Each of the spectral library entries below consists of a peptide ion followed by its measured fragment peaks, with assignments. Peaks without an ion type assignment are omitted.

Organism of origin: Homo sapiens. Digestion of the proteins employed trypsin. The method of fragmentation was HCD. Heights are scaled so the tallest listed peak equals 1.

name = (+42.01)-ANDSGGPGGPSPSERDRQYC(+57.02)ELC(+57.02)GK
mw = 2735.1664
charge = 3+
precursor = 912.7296
#mz | norm. int. | ion
1523.629 | 0.095 | b16
1295.538 | 0.157 | b24^2
1267.033 | 0.185 | b23^2
1255.050 | 0.139 | y23^2
1197.535 | 0.377 | y22^2
1187.015 | 0.251 | b22^2
1154.016 | 0.582 | y21^2
1145.510 | 0.129 | y21-NH3^2
1130.470 | 0.328 | b21^2
1125.503 | 0.321 | y20^2
1096.994 | 0.648 | y19^2
1088.487 | 0.147 | y19-NH3^2
1048.462 | 0.124 | y18^2
1019.956 | 0.189 | y17^2
1011.445 | 0.074 | y17-NH3^2
991.446 | 0.311 | y16^2
982.930 | 0.101 | y16-NH3^2
907.057 | 0.855 | precursor-NH3^3
906.729 | 0.369 | precursor-H2O^3
899.399 | 0.199 | y14^2
890.890 | 0.069 | y14-NH3^2
875.047 | 0.354 | y24^3
837.033 | 0.137 | y23^3
798.691 | 1.000 | y22^3
742.841 | 0.130 | y11^2
607.277 | 0.360 | y9^2
544.200 | 0.200 | b6
526.188 | 0.072 | b6-H2O
487.179 | 0.090 | b5
477.249 | 0.233 | y4
469.168 | 0.329 | b5-H2O
430.157 | 0.263 | b4
413.131 | 0.076 | b4-NH3
412.146 | 0.153 | b4-H2O
402.161 | 0.086 | a4
364.165 | 0.549 | y3
346.155 | 0.071 | y3-H2O
343.125 | 0.778 | b3
317.109 | 0.125 | int NDS
315.129 | 0.123 | a3
299.099 | 0.076 | int NDS-H2O
230.077 | 0.542 | int ND
228.098 | 0.464 | b2
204.134 | 0.770 | y2
202.082 | 0.161 | int SGG
186.124 | 0.175 | y2-H2O
147.113 | 0.291 | y1
133.043 | 0.099 | immonium C(cam)
130.086 | 0.197 | y1-NH3
129.102 | 0.448 | y1-H2O
114.055 | 0.447 | b1
Match probability: 99%

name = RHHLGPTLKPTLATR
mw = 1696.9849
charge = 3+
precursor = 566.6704
#mz | norm. int. | ion
1154.690 | 0.031 | y11
1040.613 | 0.085 | b9
1000.616 | 0.022 | y9
912.518 | 0.147 | b8
899.568 | 0.036 | y8
884.523 | 0.106 | a8
799.434 | 0.026 | b7
786.484 | 0.107 | y7
781.423 | 0.058 | b7-H2O
771.442 | 0.015 | a7
658.389 | 1.000 | y6
641.359 | 0.021 | y6-NH3
640.379 | 0.042 | y6-H2O
634.391 | 0.015 | y12^2
601.333 | 0.094 | b5
577.849 | 0.020 | y11^2
569.337 | 0.011 | b10^2
561.337 | 0.090 | y5
560.666 | 0.015 | precursor-H2O^3
544.311 | 0.111 | b4
520.810 | 0.067 | b9^2
516.315 | 0.025 | a4
460.288 | 0.040 | y4
456.761 | 0.023 | b8^2
447.757 | 0.041 | b8-H2O^2
440.287 | 0.015 | int PTLK
431.226 | 0.100 | b3
400.220 | 0.041 | b7^2
393.745 | 0.017 | y7^2
391.215 | 0.131 | b7-H2O^2
369.214 | 0.015 | int LGPT
347.204 | 0.020 | y3
329.698 | 0.038 | y6^2
312.191 | 0.016 | int PTL
301.169 | 0.021 | b5^2
294.181 | 0.016 | int PTL-H2O
294.168 | 0.053 | b2
275.125 | 0.016 | int HH
256.129 | 0.023 | int GPT
242.186 | 0.032 | int LK
238.119 | 0.019 | int GPT-H2O
199.108 | 0.019 | int PT
181.097 | 0.020 | int PT-H2O
175.119 | 0.060 | y1
171.113 | 0.017 | int LG
157.109 | 0.017 | y1-H2O
112.087 | 0.020 | immonium R-NH3
110.072 | 0.036 | immonium H
Match probability: 99%

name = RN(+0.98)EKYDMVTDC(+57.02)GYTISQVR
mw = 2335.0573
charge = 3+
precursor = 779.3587
#mz | norm. int. | ion
938.402 | 0.233 | b7
923.494 | 0.774 | y8
866.472 | 0.346 | y7
807.362 | 0.543 | b6
703.408 | 1.000 | y6
691.318 | 0.336 | y12-NH3^2
627.273 | 0.128 | b10^2
618.268 | 0.117 | b10-H2O^2
602.361 | 0.461 | y5
560.757 | 0.105 | b9-H2O^2
529.274 | 0.165 | b4
489.277 | 0.574 | y4
469.704 | 0.206 | b7^2
404.184 | 0.309 | b6^2
402.245 | 0.204 | y3
401.177 | 0.148 | b3
272.135 | 0.614 | b2
247.075 | 0.133 | int DM
219.080 | 0.102 | int DM-CO
175.119 | 0.503 | y1
136.076 | 0.425 | immonium Y
133.043 | 0.255 | immonium C(cam)
Match probability: 99%